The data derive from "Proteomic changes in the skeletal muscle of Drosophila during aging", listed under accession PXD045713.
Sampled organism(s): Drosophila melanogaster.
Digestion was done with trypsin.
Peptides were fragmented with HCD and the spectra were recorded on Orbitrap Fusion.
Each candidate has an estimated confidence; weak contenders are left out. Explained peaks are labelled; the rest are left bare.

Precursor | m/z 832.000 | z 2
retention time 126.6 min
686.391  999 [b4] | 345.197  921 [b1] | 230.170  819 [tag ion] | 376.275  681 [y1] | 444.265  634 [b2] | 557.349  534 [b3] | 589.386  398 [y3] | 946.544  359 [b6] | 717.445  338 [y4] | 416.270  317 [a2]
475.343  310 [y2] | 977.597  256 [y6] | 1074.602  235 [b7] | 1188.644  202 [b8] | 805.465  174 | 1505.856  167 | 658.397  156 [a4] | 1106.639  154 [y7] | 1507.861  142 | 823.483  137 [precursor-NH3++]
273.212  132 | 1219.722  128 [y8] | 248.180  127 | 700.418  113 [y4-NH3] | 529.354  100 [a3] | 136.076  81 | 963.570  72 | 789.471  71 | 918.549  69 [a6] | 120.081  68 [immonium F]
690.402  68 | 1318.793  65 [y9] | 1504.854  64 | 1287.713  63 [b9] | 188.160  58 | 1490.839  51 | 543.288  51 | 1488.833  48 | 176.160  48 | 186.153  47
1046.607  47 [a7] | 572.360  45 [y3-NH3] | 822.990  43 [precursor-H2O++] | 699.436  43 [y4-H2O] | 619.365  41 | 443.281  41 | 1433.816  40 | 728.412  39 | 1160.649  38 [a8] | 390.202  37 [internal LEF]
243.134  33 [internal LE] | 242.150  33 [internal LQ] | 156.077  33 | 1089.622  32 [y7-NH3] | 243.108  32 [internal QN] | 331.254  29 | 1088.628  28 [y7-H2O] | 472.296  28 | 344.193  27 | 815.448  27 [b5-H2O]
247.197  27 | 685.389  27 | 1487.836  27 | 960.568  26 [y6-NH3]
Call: [+229.1629]-DVLEFLQNVK[+229.1629] 90%
Modifications: a TMT 6/10/11-plex tag on the N-terminus and a TMT 6/10/11-plex tag on K10
Chemical formula: C71[13C]8H129N15[15N]2O21
Theoretical neutral mass: 1661.9758 Da
Matched intensity: 83%
Bond coverage: 8 of 9
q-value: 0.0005
From protein: Carboxylic ester hydrolase (alpha-Est7, Q9VIB5)
Position in protein: 278-287
Taxon: Drosophila melanogaster